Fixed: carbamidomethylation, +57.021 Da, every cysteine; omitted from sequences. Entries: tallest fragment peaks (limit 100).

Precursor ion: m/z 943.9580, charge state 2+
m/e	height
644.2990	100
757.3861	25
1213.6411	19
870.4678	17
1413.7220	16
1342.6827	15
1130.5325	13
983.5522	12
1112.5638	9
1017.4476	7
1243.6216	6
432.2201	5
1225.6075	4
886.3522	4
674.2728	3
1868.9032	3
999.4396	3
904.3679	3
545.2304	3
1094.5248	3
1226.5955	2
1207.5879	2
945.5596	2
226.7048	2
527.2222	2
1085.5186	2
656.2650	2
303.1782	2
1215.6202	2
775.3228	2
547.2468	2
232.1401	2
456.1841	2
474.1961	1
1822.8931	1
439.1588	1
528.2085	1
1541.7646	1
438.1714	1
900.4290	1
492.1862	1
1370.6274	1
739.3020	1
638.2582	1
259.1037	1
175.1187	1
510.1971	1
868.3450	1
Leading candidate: GGGSSQAETELLIPDEAGR
Est. probability: 0.99
Mods: none | Molecular formula: C77H127N23O32 | Explained intensity: 88% | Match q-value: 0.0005 | From protein: Ubiquitin carboxyl-terminal hydrolase 20 (USP20, Q9Y2K6) | Position in protein: 301-319 | Measured neutral mass: 1885.901 Da | Order not fixed by the main ion series: G1-S4, S5-Q6
Marked peaks:
mz,ion
175.12,y1
232.14,y2
259.10,b4
303.18,y3
432.22,y4
456.18,b6-H2O
474.20,b6
527.22,b7-H2O
528.21,b7-NH3
545.23,b7
547.25,y5
644.30,y6
656.27,b8-H2O
674.27,b8
757.39,y7
775.32,b9
870.47,y8
886.35,b10-H2O
904.37,b10
983.55,y9
999.44,b11-H2O
1017.45,b11
1130.53,b12
1213.64,y11
1215.62,a13
1225.61,b13-H2O
1226.60,b13-NH3
1243.62,b13
1342.68,y12
1413.72,y13

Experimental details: In terms of species, the sample is from Homo sapiens. Recorded for this sample: material: cell lysate immunoprecipitate; genotype: USP20-Flag overexpression; treatment: anti-Flag (USP20-Flag) pull-down. enzyme=trypsin. Mass spectrometer: Orbitrap Exploris 480. Fragment m/z values are singly charged equivalents where a charge could be assigned, and as recorded otherwise.